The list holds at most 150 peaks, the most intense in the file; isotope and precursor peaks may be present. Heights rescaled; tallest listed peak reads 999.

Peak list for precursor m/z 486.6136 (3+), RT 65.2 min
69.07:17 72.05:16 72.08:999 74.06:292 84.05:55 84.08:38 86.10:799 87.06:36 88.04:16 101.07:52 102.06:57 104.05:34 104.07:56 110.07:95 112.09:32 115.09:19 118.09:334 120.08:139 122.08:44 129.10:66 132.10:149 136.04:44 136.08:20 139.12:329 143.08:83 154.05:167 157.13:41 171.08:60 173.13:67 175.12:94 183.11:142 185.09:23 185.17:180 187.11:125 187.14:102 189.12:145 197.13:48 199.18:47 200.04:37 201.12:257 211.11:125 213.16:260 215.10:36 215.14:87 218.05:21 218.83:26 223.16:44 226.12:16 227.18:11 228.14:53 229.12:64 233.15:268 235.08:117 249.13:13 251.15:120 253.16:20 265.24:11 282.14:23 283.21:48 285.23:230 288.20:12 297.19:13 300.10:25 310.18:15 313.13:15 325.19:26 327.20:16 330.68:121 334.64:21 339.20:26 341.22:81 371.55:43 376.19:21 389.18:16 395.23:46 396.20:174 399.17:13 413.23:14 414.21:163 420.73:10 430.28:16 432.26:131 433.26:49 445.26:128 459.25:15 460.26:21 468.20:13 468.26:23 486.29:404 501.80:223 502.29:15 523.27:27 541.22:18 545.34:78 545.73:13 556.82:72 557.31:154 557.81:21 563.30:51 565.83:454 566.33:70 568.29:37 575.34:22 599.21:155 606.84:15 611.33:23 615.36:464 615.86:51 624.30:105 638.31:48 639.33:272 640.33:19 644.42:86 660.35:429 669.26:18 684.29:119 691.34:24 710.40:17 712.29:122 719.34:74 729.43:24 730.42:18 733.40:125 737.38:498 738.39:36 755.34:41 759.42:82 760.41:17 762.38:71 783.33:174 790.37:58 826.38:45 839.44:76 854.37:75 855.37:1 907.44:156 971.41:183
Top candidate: EVVQIRPIFSNR (99%)
Mods: none
Error: +2.7 ppm
Matched intensity: 34%
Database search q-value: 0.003
Species: Homo sapiens
Measured neutral mass: 1456.819 Da
Peak identities: 72.08 = imm. V | 84.05 = imm. E-H2O | 86.10 = imm. L/I | 87.06 = imm. N | 101.07 = imm. Q | 102.06 = a1+ | 112.09 = imm. R-NH3 | 120.08 = imm. F | 175.12 = y1+ | 201.12 = a2+ | 211.11 = b2-H2O+ | 229.12 = b2+ | 310.18 = b3-H2O+ | 327.20 = VVQ internal | 341.22 = VQI internal | 376.19 = y3+ | 445.26 = y7++ | 501.80 = y8++ | 502.29 = y8++ M+1 | 523.27 = y4+ | 556.82 = y9-H2O++ | 557.31 = y9-NH3++ | 557.81 = y9-NH3++ M+1 | 565.83 = y9++ | 566.33 = y9++ M+1 | 606.84 = y10-NH3++ | 615.36 = y10++ | 615.86 = y10++ M+1 | 733.40 = y6+

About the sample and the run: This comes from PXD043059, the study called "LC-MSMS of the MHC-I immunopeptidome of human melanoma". The sample material stems from Homo sapiens. The sample: extract: MHC class I immunoprecipitated peptides. Sample preparation did not include digestion with a protease. Spectra from orbitrap.